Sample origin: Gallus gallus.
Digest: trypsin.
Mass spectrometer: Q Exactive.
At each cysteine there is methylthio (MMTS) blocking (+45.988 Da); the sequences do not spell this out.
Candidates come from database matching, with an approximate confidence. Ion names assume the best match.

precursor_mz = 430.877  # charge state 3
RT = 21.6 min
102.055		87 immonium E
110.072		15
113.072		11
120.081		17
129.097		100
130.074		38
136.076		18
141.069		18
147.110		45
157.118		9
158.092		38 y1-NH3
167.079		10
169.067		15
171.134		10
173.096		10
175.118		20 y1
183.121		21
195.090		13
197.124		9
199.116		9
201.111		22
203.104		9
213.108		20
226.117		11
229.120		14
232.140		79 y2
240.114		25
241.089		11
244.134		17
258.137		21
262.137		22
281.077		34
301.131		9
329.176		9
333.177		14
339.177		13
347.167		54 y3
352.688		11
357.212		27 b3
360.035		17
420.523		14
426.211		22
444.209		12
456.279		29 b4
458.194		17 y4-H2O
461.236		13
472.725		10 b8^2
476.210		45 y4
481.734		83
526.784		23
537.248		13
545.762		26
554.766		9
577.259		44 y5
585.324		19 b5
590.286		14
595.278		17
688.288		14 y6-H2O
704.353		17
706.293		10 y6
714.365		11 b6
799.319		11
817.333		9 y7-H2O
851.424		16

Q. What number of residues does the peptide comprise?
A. 11 residues in total.

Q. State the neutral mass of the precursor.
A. Taking the proton mass 1.00728 off the m/z and then multiplying by 3 gives 1289.609 Da.

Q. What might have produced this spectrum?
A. KEVVEETEN(+0.98)GR 0.99